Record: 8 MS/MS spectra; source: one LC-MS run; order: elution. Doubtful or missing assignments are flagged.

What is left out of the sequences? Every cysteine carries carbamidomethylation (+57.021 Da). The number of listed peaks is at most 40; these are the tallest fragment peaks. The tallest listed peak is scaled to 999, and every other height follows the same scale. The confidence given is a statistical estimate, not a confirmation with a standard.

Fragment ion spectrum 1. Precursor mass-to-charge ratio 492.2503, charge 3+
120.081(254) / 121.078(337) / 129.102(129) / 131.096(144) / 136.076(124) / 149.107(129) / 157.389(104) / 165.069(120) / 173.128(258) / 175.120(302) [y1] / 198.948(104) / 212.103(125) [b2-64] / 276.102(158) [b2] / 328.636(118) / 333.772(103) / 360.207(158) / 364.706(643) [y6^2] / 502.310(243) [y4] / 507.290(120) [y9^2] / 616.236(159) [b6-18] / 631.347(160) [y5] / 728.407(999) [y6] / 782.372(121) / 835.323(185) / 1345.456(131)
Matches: {"M[Oxidation]QADATLPEAQKR": "high, 99%"}
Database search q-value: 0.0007

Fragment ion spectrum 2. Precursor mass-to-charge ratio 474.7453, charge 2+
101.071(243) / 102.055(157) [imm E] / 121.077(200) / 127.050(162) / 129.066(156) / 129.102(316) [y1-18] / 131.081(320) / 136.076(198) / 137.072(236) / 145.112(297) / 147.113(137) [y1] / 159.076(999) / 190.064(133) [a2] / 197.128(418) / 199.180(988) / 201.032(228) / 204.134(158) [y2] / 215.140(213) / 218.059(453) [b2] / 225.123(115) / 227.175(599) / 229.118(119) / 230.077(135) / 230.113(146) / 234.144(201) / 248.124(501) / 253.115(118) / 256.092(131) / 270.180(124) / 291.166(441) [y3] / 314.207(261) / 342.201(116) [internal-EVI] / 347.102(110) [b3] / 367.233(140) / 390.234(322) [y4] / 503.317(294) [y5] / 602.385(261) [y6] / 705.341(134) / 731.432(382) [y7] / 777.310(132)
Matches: {"GCEVIVSGK": "high, 99%"}
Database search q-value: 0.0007

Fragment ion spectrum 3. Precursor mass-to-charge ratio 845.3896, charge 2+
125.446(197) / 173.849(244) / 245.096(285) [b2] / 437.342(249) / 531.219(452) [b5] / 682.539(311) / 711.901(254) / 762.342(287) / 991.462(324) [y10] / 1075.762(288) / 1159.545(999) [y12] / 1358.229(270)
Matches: {"M[Oxidation]PASQPAPSSGYGPGNR": "low, 60%"}

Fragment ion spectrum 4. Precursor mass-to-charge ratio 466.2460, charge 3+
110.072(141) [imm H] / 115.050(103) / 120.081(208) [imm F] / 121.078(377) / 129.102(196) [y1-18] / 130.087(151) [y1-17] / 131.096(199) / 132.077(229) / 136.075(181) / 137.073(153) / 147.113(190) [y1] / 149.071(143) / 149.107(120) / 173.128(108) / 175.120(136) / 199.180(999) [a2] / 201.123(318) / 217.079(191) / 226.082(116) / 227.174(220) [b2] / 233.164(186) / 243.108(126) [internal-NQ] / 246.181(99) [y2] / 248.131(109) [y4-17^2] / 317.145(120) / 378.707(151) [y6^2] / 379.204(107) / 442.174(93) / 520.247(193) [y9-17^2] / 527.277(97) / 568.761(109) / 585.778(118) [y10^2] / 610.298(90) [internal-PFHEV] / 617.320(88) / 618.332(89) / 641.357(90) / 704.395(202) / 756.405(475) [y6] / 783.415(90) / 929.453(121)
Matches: {"LLNQGDPFHEVK": "fairly high, 90%"}
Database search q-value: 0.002 | Taxon: Physcomitrium patens

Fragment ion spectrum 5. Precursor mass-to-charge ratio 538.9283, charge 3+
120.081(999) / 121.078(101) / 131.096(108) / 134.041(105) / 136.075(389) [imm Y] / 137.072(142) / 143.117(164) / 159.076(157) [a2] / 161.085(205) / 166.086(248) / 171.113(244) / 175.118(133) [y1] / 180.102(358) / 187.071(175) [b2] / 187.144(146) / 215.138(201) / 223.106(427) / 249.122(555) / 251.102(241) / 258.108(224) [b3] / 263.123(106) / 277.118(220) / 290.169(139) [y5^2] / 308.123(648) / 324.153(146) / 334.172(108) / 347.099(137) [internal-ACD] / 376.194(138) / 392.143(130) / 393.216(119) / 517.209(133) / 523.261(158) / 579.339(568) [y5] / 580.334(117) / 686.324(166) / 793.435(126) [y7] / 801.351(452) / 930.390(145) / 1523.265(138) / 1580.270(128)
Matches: {"ADAYVAACDVPGIHR": "fairly high, 90%"}
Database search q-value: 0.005

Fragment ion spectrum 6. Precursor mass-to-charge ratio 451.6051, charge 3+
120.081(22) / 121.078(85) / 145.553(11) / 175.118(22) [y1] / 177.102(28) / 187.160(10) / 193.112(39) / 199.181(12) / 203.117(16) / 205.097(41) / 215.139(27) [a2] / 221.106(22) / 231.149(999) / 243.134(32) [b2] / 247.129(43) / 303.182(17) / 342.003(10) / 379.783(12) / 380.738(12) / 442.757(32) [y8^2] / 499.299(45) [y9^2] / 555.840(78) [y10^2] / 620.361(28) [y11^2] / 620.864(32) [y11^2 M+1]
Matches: {"IEIIGTNLRPAR": "fairly high, 90%"}
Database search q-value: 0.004 | Taxon: Physcomitrium patens

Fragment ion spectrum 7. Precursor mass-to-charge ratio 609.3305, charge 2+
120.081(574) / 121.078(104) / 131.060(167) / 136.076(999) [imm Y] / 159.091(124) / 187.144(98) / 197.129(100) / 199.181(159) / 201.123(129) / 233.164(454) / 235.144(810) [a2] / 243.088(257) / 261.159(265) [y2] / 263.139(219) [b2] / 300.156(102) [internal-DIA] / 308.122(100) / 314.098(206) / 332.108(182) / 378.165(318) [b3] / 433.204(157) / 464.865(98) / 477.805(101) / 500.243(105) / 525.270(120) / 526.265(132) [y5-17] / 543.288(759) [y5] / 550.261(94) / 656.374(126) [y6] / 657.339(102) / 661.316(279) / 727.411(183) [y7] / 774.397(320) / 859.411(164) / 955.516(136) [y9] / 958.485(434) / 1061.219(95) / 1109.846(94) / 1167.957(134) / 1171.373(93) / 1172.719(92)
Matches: {"YVDIAIPANNK": "high, 99%"}
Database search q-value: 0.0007
Another precursor seems to contribute: DDTIILDGGGDK (2+), giving b3 332.108, y5 433.204, y7 661.316, y8 774.397

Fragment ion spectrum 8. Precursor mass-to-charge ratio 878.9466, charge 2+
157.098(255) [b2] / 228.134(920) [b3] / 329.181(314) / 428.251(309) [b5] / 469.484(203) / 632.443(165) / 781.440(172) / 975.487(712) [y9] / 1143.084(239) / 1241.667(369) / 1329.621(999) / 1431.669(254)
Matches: {"GVAVTPQEPEMSAAELK": "fairly high, 90%"}
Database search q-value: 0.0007 | Taxon: Physcomitrium patens

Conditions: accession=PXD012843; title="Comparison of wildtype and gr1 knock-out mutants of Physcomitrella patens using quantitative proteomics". Derived from Physcomitrium patens. The study asks how loss of the plastid/mitochondrial glutathione reductase GR1 affects the moss proteome and redox balance. Wild-type background (redox sensor line) and gr1 knockout protonema were metabolically labelled with 15N and mixed, under low light or after 1 h of high light, with one label swap per light condition. Recorded for this sample: material: protonema; treatment: high light; time: 1 h; mixed genotypes: wild type background (plastid roGFP2 sensor line) and gr1 knockout. Protein cleavage by trypsin. Recorded with HCD fragmentation (instrument: Q Exactive).